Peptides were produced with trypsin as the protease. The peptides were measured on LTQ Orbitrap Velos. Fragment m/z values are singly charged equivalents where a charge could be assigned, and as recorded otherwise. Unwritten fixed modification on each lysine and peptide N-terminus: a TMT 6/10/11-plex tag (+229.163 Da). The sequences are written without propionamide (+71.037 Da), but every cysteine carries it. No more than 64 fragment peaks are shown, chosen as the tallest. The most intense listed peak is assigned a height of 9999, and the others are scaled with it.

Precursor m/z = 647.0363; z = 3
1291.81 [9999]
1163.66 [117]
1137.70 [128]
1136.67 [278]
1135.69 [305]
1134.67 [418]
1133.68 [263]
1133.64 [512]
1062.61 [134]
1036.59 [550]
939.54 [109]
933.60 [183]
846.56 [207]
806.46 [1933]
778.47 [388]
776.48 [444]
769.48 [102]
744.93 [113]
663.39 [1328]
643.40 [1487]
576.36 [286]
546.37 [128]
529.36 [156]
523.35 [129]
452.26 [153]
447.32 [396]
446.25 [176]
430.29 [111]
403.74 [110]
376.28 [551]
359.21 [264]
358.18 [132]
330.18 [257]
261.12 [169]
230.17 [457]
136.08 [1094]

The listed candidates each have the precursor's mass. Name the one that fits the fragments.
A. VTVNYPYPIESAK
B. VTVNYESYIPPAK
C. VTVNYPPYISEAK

C
The counts of b and y ions that match are 10 for A, 7 for B and 12 for C.

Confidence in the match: 99%
Peak annotations: 376.28 (y1); 447.32 (y2); 576.36 (y3); 663.39 (y4); 776.48 (y5); 939.54 (y6); 1036.59 (y7); 1133.64 (y8); 430.29 (b2); 529.36 (b3); 643.40 (b4); 806.46 (b5); 778.47 (a5); 358.18 (int. YPP); 136.08 (Imm-Y); 230.17 (whole tag)